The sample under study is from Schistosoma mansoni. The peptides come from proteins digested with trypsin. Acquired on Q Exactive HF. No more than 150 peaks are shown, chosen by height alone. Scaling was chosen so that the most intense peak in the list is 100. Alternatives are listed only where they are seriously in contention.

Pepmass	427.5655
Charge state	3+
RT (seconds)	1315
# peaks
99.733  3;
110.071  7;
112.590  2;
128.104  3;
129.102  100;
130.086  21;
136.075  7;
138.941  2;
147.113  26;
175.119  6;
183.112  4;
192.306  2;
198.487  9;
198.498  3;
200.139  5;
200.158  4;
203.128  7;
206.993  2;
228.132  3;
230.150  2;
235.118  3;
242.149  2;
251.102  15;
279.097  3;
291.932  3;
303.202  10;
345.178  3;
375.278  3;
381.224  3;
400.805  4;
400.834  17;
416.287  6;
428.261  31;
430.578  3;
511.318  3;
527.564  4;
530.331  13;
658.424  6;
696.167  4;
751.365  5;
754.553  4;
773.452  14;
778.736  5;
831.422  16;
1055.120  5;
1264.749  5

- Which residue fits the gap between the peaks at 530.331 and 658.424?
  Measured gap 128.093 versus residue mass 128.095: a match to lysine (K).

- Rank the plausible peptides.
  TKDYDKNLGVK - 99%

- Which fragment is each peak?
  y1-H2O 129.102 | y1 147.113 | y1-NH3 130.086 | y7 773.452 | y5 530.331 | y3 303.202 | Y immonium 136.075 | y6 658.424 | y4 416.287 | b6 751.365 | b3 345.178 | b2 230.150